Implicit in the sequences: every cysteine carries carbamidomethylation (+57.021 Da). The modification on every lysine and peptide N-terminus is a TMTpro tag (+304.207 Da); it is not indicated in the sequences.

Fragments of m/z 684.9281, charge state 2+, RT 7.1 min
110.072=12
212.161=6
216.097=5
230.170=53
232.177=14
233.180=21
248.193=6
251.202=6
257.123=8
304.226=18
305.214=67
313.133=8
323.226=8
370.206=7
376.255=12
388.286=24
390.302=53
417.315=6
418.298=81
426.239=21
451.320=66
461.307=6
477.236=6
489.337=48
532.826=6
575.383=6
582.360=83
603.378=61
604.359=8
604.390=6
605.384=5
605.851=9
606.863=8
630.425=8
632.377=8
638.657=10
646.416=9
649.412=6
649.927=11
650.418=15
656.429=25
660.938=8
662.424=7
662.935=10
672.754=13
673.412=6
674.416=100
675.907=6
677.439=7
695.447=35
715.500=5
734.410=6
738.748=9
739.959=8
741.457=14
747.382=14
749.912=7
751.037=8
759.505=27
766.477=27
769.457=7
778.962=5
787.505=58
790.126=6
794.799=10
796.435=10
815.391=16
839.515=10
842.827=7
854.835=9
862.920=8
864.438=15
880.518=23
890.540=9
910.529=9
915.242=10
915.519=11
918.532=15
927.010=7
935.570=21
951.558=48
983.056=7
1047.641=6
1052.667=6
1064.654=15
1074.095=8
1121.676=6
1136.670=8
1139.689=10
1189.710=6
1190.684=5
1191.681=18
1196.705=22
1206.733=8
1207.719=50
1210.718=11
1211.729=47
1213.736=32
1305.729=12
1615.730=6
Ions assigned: 674.416 [b4], 582.360 [y2], 418.298 [b1], 305.214 [whole tag], 451.320 [y1], 603.378 [b3], 787.505 [b5], 390.302 [a1], 951.558 [y6], 489.337 [b2], 695.447 [y3], 759.505 [a5], 766.477 [y4], 880.518 [y5], 918.532 [b6], 646.416 [a4], 890.540 [a6], 257.123 [int(ANA)], 370.206 [int(ANAI)], 575.383 [a3]
Candidate: IANAIMK, 99%
Modified residues: only the fixed ones; Chemical formula: C49[13C]14H111N11[15N]4O15S; Theoretical neutral mass: 1367.8456 Da; Error: -2.9 ppm; Intensity explained: 47%; From protein: Fumarate hydratase, mitochondrial (FH, P07954); Position in protein: 116-122

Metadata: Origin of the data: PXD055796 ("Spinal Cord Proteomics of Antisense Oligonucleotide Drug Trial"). Material from Homo sapiens was analysed. The sample: run type: fraction series; material: spinal cord tissue; extract: high-pH reversed-phase peptide fraction; fraction: 28. Proteins were digested with trypsin. Peptides were fragmented with HCD and the spectra were recorded on Orbitrap Astral.